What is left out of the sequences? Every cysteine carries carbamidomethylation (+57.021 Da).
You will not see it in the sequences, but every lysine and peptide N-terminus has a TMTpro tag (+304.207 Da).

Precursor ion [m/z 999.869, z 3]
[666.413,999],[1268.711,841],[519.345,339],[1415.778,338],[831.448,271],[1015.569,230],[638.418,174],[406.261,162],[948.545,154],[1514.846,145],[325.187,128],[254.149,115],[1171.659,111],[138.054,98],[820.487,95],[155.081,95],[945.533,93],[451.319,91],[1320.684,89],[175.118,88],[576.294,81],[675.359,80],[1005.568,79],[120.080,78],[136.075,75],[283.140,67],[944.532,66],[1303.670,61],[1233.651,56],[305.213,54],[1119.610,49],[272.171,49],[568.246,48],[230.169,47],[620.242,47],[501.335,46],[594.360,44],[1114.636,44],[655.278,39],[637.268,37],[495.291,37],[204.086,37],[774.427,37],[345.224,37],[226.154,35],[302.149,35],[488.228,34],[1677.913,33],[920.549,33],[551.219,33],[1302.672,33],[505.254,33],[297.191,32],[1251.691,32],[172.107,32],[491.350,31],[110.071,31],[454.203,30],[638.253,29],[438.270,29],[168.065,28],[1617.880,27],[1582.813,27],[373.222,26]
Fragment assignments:
- y(1), 175.118
- y(3), 345.224
- y(4), 505.254
- y(5), 576.294
- y(6), 675.359
- y(7), 774.427
- y(8), 831.448
- y(9), 944.532
- y(10), 1015.569
- y(11), 1114.636
- y(12), 1171.659
- y(13), 1268.711
- y(14), 1415.778
- y(15), 1514.846
- y(16), 1677.913
- b(1), 406.261
- b(2), 519.345
- b(3), 666.413
- b(5), 820.487
- b(6), 948.545
- b(7), 1005.568
- b(8), 1119.610
- b(9), 1233.651
- b(10), 1320.684
- b(12), 1582.813
- y(4)-NH3, 488.228
- y(13)-NH3, 1251.691
- b(2)-H2O, 501.335
- b(10)-H2O, 1302.672
- a(2), 491.350
- a(3), 638.418
- a(6), 920.549
- internal PG, 155.081
- internal PGV, 254.149
- internal PGQ, 283.140
- internal FPG, 302.149
- internal PGVA, 325.187
- internal PGVAL, 438.270
- internal PGQGN, 454.203
- internal PGVALG, 495.291
- internal PGQGNN, 568.246
- imm(F), 120.080
- imm(Y), 136.075
- whole tag, 305.213
Ranking:
1. TLFPGQGNNSYVFPGVALGVVACGLR [very strong]
PTMs: only the fixed ones
Molecular formula: C130[13C]7H214N34[15N]2O37S
Calculated mass: 2996.5867 Da
Intensity explained: 86%
Backbone bonds with an ion: 23 of 25
From protein: NADP-dependent malic enzyme (Me1, P06801)
Taxon: Mus musculus

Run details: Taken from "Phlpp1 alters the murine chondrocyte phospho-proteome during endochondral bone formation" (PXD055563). This one is from Mus musculus. Experimental condition: material: chondrocytes; extract: total protein (unenriched); fraction: 11. Digested with trypsin. Acquisition was done on Orbitrap Fusion Lumos.